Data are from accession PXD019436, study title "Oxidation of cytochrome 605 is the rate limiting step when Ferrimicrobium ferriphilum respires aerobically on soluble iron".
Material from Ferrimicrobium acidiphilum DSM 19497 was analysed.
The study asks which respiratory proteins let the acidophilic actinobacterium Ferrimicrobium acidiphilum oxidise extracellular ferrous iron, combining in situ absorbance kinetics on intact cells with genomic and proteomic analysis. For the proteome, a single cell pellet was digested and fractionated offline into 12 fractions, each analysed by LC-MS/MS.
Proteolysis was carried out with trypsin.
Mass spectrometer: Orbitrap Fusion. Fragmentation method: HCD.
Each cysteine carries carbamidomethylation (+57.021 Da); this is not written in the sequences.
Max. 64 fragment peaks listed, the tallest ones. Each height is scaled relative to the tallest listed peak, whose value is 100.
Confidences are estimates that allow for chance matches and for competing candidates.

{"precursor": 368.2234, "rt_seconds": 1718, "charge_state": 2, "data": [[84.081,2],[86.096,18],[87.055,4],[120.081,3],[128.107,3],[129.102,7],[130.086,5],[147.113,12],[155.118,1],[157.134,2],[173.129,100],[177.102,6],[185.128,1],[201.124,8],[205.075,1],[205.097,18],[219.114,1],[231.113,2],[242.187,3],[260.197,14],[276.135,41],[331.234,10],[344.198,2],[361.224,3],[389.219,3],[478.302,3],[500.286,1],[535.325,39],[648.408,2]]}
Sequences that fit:
1) SLGFALK 0.99
Molecular formula: C35H58N8O9
Mass error: -0.6 ppm
Intensity explained: 94%
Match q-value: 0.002
What each peak is: 84.08 [imm. K-NH3]; 86.10 [imm. L/I]; 120.08 [imm. F]; 129.10 [y1-H2O]; 130.09 [y1-NH3]; 147.11 [y1]; 157.13 [internal-AL-CO]; 173.13 [a2]; 177.10 [internal-GF-CO]; 185.13 [internal-AL]; 201.12 [b2]; 205.10 [internal-GF]; 219.11 [internal-FA]; 242.19 [y2-H2O]; 260.20 [y2]; 276.14 [internal-GFA]; 331.23 [y3]; 389.22 [internal-LGFA]; 478.30 [y4]; 535.33 [y5]; 648.41 [y6]